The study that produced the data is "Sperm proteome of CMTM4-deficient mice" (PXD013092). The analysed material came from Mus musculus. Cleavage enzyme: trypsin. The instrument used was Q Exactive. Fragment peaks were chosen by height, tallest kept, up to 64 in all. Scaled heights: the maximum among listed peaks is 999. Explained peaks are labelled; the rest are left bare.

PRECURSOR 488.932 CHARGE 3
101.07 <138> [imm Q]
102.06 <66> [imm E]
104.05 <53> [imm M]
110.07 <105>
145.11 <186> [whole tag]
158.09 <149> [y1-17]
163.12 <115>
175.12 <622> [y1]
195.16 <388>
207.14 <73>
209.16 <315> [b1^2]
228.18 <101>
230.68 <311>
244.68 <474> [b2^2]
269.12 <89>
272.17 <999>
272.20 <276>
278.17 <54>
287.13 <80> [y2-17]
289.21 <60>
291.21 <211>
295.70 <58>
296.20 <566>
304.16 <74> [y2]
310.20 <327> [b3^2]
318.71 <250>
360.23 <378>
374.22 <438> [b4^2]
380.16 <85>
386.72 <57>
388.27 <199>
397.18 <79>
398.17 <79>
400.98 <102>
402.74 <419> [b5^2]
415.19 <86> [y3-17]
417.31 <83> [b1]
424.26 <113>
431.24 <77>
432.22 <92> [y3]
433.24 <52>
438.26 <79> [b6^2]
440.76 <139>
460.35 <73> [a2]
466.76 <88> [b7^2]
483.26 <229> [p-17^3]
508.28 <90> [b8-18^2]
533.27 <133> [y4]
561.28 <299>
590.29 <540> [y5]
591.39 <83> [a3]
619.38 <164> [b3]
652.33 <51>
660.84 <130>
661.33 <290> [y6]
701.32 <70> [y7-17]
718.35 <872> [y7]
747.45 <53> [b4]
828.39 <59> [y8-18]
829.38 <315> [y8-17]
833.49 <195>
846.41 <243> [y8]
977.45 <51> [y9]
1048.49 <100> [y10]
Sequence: (+144.10)-K(+144.10)AMQGAGTQER - 0.99
Modifications: an iTRAQ 4-plex tag on the N-terminus and an iTRAQ 4-plex tag on K1 | Elemental formula: C54[13C]6H105N19[15N]2O19S | Calculated monoisotopic mass: 1463.7758 Da | Stretches of unproven order: none